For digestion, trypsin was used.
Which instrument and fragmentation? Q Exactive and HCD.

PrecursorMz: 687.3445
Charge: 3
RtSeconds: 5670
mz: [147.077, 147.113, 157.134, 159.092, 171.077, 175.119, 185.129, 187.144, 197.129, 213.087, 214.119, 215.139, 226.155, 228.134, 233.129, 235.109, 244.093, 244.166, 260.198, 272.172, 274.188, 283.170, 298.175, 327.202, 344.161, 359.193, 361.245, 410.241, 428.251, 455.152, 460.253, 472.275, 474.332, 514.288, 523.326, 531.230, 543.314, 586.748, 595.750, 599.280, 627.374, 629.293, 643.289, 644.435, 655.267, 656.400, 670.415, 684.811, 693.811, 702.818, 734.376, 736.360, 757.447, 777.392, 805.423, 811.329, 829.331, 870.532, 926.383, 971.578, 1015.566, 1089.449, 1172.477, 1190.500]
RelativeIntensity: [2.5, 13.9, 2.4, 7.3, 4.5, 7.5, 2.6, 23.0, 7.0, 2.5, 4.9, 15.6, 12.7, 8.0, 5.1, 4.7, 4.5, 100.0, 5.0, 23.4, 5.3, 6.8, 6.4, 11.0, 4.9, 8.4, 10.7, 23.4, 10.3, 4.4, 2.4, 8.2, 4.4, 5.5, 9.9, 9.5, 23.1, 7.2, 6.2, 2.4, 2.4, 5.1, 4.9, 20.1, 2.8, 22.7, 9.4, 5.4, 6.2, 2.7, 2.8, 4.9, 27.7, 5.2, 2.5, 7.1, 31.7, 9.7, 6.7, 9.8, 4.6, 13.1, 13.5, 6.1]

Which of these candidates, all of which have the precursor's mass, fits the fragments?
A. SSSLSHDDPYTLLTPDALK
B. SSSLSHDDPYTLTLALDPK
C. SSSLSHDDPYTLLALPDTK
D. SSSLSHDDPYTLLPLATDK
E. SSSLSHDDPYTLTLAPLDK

Option B.

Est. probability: 0.99
Fragment assignments: a2 at 147.08, y1 at 147.11, internal-LA-CO at 157.13, internal-LA at 185.13, internal-TL-CO at 187.14, internal-TL-H2O at 197.13, internal-DP at 213.09, internal-TL at 215.14, y2-H2O at 226.16, b3-H2O at 244.09, y2 at 244.17, y3 at 359.19, internal-SHDD at 455.15, y4 at 472.28, y5 at 543.31, b11-H2O++ at 586.75, b11++ at 595.75, b6 at 599.28, b12-H2O++ at 643.29, y6 at 656.40, b13-H2O++ at 693.81, b13++ at 702.82, y7 at 757.45, b8-H2O at 811.33, b8 at 829.33, y8 at 870.53, b9 at 926.38, y9 at 971.58, b10 at 1089.45, b11-H2O at 1172.48, b11 at 1190.50